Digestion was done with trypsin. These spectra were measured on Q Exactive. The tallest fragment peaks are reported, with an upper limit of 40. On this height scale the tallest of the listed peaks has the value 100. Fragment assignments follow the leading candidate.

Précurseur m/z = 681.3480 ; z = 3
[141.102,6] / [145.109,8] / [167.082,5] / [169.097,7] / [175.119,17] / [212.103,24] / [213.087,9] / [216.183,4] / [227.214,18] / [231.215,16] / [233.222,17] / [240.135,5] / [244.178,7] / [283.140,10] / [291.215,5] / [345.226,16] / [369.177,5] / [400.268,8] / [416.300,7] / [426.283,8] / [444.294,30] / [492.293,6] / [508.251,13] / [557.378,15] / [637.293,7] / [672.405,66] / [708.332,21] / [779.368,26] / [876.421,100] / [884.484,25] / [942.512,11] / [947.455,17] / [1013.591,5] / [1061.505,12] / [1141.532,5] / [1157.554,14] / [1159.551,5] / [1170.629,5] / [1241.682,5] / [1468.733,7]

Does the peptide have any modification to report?
Yes, this peptide carries an iTRAQ 4-plex tag on the N-terminus.

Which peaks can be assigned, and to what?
{"int AP-CO": 141.102, "intact tag": 145.109, "int AP": 169.097, "y1": 175.119, "int PN": 212.103, "int DP": 213.087, "a1": 216.183, "int APA": 240.135, "b1": 244.178, "int PNA": 283.140, "b2": 345.226, "int PAAE": 369.177, "a3": 416.300, "b3-H2O": 426.283, "b3": 444.294, "y4": 508.251, "b4": 557.378, "y5": 637.293, "b5": 672.405, "y6": 708.332, "y7": 779.368, "y8": 876.421, "b7": 884.484, "y9": 947.455, "y10": 1061.505, "y11-NH3": 1141.532}

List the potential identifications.
(itraq4)-VTVLDPDPNAPAAEFADR
Assignment confidence: confident
Next best: none